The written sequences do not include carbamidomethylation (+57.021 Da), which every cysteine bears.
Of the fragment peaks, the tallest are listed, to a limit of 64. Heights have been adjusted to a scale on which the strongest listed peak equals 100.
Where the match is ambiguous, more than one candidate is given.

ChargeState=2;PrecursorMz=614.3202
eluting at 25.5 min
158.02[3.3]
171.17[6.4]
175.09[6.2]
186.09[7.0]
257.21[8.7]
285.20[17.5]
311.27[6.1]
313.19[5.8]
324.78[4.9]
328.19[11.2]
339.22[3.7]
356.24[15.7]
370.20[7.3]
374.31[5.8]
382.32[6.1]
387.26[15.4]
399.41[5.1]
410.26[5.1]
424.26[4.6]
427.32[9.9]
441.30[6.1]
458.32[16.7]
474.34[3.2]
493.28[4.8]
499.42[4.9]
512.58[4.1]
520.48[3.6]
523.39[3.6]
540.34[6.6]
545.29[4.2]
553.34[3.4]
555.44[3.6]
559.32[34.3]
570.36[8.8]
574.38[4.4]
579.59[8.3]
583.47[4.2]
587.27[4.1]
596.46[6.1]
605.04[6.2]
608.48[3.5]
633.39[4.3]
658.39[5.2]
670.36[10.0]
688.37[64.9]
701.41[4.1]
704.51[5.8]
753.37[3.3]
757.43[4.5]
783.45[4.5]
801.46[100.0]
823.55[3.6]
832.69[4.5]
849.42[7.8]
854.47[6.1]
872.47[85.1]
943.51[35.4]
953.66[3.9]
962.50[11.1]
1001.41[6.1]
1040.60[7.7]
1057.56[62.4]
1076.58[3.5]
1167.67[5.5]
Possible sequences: {"AVNAALETAPDR": "almost certain, 99%"}
Chemical formula: C51H86N16O19
Theoretical neutral mass: 1226.6255 Da
Explained intensity: 74%
Bonds covered: 9 of 11
Precursor neutral mass: 1226.626 Da
Stretches of unproven order: A1-V2, P10-D11
Assignments:
- 171.17: b2
- 175.09: y1
- 257.21: a3
- 285.20: b3
- 328.19: a4
- 339.22: b4-NH3
- 356.24: b4
- 370.20: y3-NH3
- 387.26: y3
- 410.26: b5-NH3
- 427.32: b5
- 441.30: y4-NH3
- 458.32: y4
- 523.39: b6-NH3
- 540.34: b6
- 559.32: y5
- 670.36: y6-H2O
- 688.37: y6
- 753.37: b8-NH3
- 783.45: y7-H2O
- 801.46: y7
- 823.55: b9-H2O
- 854.47: y8-H2O
- 872.47: y8
- 943.51: y9
- 1040.60: y10-NH3
- 1057.56: y10

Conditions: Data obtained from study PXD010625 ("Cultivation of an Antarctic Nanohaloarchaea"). The sample: run type: fraction series; organism: Candidatus Nanohaloarchaeum antarcticus with Halorubrum lacusprofundi (enrichment co-culture); material: cells (whole cell protein extract); extract: SDS-PAGE gel slice, in-gel trypsin digest; fraction: gel slice 95-175 kDa. The digest was prepared with trypsin. Measured on Orbitrap Fusion Lumos. Fragment m/z values are accurate only to about 0.5.